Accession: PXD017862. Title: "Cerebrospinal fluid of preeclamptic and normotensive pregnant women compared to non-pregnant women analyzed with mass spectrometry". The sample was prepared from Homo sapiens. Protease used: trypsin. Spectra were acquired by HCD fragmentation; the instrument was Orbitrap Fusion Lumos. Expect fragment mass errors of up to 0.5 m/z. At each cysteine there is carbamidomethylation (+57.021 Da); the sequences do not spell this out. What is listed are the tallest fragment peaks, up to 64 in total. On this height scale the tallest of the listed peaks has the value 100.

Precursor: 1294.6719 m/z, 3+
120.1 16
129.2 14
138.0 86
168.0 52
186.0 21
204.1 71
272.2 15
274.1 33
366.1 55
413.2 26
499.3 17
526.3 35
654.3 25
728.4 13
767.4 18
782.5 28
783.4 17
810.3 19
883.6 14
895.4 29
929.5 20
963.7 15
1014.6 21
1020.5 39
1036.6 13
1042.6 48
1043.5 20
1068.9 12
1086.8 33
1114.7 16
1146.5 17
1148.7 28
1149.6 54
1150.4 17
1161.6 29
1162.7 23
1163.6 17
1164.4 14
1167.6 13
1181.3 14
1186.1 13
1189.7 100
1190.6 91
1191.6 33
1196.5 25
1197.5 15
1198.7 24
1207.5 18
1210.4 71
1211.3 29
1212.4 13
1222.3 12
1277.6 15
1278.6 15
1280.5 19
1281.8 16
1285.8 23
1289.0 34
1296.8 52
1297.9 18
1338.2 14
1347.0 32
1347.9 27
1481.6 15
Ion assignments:
mz,ion
272.2,y2
810.3,y6
1036.6,y8
1196.5,y9
1481.6,y12
963.7,y17^2+
1020.5,y18^2+
1148.7,y20^2+
1347.0,y24^2+
499.3,b5
782.5,b8
929.5,b9
1189.7,b11
1114.7,b21^2+
1149.6,b32^3+
1277.6,y10-H2O
1278.6,y10-NH3
129.2,a1
1014.6,a10
1161.6,a11
1042.6,b10 or b19^2+
120.1,F immonium
783.4,b8 M+1
1190.6,b11 M+1
1197.5,y9 M+1
Ranked matches: {"RTVAAPSVFIFPPSDEQLKSGTASVVCLLNNFYPR with an M+1 precursor": "85%"}
Formula: C176H274N46O51S; Monoisotopic mass: 3879.9982 Da; Matched intensity: 40%; Backbone bonds with an ion: 14 of 34; Protein: Immunoglobulin kappa constant (IGKC, P01834); Position in protein: 1-35; Protein's organism: Homo sapiens; Observed mass: 3880.994 Da (M+1 peak); Order not fixed by the main ion series: R1-A5, P6-V8, I10-F11, P12-D15, E16-Q17, K19-G21, T22-A23, S24-V26, N30-F32, P34-R35